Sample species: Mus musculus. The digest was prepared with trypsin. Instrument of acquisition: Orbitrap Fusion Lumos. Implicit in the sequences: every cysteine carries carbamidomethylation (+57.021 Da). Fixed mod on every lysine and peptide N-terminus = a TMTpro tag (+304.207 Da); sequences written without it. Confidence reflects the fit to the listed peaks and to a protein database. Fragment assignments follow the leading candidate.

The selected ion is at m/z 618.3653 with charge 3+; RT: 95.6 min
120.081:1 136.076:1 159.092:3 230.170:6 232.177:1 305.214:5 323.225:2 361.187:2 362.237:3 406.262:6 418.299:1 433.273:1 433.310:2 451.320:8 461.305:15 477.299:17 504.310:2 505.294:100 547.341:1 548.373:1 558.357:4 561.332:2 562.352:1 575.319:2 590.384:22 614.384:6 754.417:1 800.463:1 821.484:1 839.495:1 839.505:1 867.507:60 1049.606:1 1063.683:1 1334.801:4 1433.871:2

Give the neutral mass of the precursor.
The calculation (m/z − 1.00728) × 3 returns 1852.074 Da.

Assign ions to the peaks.
y1 at 451.320; y2 at 614.384; y3 at 800.463; b1 at 362.237; b2 at 461.305; b3 at 558.357; b6 at 839.495; b6-18 at 821.484; a2 at 433.310; imm(Y) at 136.076; imm(W) at 159.092; tag ion at 305.214

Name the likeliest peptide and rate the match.
GVPPPSITWYK
P(correct): 0.99